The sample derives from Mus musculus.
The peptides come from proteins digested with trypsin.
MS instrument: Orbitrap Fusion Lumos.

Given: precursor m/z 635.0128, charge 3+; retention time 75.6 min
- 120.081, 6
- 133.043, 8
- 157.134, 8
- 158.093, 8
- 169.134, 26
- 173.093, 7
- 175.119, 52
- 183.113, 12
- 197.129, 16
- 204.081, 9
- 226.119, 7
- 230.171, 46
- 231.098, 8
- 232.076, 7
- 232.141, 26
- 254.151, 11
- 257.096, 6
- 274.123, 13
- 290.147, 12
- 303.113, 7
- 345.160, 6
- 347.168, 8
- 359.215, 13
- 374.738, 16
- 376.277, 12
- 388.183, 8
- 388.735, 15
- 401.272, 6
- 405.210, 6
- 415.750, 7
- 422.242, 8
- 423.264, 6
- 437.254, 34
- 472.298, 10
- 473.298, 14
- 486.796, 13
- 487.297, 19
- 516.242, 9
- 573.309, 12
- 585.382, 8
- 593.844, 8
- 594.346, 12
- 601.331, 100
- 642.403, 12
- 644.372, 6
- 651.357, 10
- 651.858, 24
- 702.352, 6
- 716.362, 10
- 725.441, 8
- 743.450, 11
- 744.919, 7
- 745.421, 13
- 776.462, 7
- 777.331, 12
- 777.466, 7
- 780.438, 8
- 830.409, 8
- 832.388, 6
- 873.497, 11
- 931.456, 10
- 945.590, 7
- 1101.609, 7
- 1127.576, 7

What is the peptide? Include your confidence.
LC(cam)AATATILDK(tmt)PEDR
Estimated confidence: 99%
Other candidates: n/a

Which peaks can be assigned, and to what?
{"y1": 175.119, "cleaved tag": 230.171, "y5^2+": 437.254, "b2": 274.123, "y2": 290.147, "y5": 873.497, "y4": 516.242, "immonium C(cam)": 133.043, "y1-17": 158.093, "y7": 1101.609, "b3": 345.160}

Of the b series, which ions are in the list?
b2 and b3.

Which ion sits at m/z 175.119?
The ion observed at m/z 175.119 is y1. It represents the last residue (R), charge 1+.

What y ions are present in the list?
y1, y2, y4, y5 and y7.

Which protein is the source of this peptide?
D-dopachrome decarboxylase (Ddt, O35215), residues 23 to 37.